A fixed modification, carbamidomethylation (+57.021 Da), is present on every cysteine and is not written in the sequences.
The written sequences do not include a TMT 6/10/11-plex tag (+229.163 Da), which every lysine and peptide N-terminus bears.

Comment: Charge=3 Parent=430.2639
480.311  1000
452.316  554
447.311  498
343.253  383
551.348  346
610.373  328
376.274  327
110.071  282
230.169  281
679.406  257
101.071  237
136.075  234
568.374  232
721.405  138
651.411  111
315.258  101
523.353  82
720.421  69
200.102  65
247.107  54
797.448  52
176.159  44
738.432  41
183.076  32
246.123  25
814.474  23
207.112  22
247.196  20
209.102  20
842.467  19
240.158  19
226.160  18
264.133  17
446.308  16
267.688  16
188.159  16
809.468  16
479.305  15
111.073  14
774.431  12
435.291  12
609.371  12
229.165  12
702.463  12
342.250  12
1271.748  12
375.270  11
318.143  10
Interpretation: LHAQYAK (confidence 99%)
Mass error: -0.5 ppm | Explained intensity: 89% | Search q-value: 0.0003 | From protein: WD repeat-containing protein 19 (NEMVEDRAFT_v1g143309, A7T2M7) | Organism: Nematostella vectensis | Neutral mass: 1287.770 Da
Explained peaks:
480.311  1000 [b2]
452.316  554 [a2]
447.311  498 [y2]
343.253  383 [b1]
551.348  346 [b3]
610.373  328 [y3]
376.274  327 [y1]
110.071  282 [H immonium]
230.169  281 [whole tag]
679.406  257 [b4]
101.071  237 [Q immonium]
136.075  234 [Y immonium]
568.374  232 [?]
721.405  138 [y4-NH3]
651.411  111 [a4]
315.258  101 [a1]
523.353  82 [a3]
720.421  69 [y4-H2O]
200.102  65 [int AQ]
247.107  54 [?]
797.448  52 [?]
176.159  44 [?]
738.432  41 [y4]
183.076  32 [?]
246.123  25 [?]
814.474  23 [a5]
207.112  22 [?]
247.196  20 [?]
209.102  20 [int HA]
842.467  19 [b5]
240.158  19 [?]
226.160  18 [?]
264.133  17 [?]
446.308  16 [?]
267.688  16 [?]
188.159  16 [?]
809.468  16 [y5]
479.305  15 [?]
111.073  14 [H immonium 13C]
774.431  12 [?]
435.291  12 [?]
609.371  12 [?]
229.165  12 [?]
702.463  12 [?]
342.250  12 [?]
1271.748  12 [?]
375.270  11 [?]
318.143  10 [?]

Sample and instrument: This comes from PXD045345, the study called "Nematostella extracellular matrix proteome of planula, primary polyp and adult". The origin of the sample is Nematostella vectensis. Recorded for this sample: material: decellularized mesoglea (extracellular matrix). For digestion, trypsin was used. The instrument used was Q Exactive.